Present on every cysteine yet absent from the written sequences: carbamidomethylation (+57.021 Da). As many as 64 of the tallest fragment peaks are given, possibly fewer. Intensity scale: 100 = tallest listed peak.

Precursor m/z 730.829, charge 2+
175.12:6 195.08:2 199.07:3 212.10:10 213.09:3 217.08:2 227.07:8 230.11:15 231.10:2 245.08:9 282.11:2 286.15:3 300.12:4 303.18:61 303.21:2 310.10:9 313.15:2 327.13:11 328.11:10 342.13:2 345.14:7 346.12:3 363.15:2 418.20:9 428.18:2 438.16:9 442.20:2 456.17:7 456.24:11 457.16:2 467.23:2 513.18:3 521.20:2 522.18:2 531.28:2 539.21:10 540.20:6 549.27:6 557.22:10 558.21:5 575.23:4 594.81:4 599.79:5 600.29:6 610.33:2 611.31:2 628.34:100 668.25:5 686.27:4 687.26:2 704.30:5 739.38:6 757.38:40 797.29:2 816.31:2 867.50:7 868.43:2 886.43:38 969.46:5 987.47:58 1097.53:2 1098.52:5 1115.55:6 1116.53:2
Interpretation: EDTQTEEPLDQR 0.99
PTMs: none
Calculated monoisotopic mass: 1459.6427 Da
Explained intensity: 77%
Fragment assignments: 175.12 is y1 | 212.10 is internal-TQ-H2O | 213.09 is internal-TE-H2O | 217.08 is a2 | 227.07 is b2-H2O | 230.11 is internal-TQ | 231.10 is internal-TE | 245.08 is b2 | 286.15 is y2-NH3 | 303.18 is y2 | 327.13 is internal-DTQ-H2O | 328.11 is b3-H2O | 345.14 is internal-DTQ | 346.12 is b3 | 418.20 is y3 | 456.17 is b4-H2O | 531.28 is y4 | 549.27 is y9-H2O 2+ | 557.22 is b5-H2O | 575.23 is b5 | 599.79 is y10-H2O 2+ | 600.29 is y10-H2O 2+ isotope | 610.33 is y5-H2O | 611.31 is y5-NH3 | 628.34 is y5 | 739.38 is y6-H2O | 757.38 is y6 | 886.43 is y7 | 969.46 is y8-H2O | 987.47 is y8 | 1097.53 is y9-H2O

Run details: The sample material stems from Homo sapiens. The fragmentation method was HCD.